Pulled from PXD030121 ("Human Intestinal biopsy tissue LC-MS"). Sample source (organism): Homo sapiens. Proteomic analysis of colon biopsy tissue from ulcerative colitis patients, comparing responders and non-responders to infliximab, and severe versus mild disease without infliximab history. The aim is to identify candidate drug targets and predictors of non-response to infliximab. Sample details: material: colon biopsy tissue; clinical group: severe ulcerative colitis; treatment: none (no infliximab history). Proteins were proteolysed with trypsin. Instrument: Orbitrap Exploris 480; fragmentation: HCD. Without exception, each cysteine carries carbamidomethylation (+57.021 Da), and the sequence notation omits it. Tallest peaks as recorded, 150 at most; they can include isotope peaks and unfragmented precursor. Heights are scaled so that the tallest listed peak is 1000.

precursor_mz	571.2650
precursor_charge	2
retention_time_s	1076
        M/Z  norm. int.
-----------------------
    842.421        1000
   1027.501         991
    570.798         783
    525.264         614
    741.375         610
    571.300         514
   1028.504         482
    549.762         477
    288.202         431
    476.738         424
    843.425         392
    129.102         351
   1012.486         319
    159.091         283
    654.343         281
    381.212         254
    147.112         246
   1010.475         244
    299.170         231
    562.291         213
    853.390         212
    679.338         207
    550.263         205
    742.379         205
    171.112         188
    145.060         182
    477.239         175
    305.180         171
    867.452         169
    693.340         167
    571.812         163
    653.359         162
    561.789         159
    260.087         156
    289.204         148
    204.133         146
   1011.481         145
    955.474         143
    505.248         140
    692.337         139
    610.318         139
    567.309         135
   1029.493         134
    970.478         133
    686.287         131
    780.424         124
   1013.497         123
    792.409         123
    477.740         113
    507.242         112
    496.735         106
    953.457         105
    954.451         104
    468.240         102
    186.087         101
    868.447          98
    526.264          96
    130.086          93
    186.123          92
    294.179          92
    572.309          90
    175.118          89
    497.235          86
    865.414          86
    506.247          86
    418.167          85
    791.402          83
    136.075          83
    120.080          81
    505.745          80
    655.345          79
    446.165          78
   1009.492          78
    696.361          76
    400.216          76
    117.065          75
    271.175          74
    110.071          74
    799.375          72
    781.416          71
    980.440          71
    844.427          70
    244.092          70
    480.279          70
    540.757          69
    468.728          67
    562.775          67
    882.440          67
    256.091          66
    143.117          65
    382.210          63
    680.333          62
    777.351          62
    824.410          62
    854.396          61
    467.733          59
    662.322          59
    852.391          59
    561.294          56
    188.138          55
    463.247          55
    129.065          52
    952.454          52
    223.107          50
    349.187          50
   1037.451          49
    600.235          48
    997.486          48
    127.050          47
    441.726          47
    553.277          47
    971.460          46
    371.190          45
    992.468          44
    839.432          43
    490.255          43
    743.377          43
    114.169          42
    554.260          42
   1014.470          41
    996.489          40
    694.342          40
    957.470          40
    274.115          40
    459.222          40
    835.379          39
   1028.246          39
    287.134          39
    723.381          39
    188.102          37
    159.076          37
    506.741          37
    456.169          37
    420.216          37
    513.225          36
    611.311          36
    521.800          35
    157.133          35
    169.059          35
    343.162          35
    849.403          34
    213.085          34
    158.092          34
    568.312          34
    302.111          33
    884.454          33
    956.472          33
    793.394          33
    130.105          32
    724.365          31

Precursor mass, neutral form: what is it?
1140.515 Da, which is the difference m/z − 1.00728 multiplied by 2.

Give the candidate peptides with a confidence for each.
SGDWK(carb)GYTGK
Match confidence: probable

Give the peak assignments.
525.264 -> y5; 129.102 -> y1-H2O; 159.091 -> immonium W; 147.112 -> y1; 679.338 -> y6-NH3; 145.060 -> b2; 305.180 -> y3; 260.087 -> b3; 204.133 -> y2; 468.240 -> y4; 526.264 -> y5 M+1; 130.086 -> y1-NH3; 186.123 -> y2-H2O; 865.414 -> y7-NH3; 418.167 -> a4; 136.075 -> immonium Y; 446.165 -> b4; 696.361 -> y6; 117.065 -> a2; 980.440 -> y8-NH3; 882.440 -> y7; 600.235 -> b5-NH3; 127.050 -> b2-H2O; 441.726 -> y7++; 130.105 -> y1-H2O M+1

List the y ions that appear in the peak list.
y1, y2, y3, y4, y5, y6 and y7.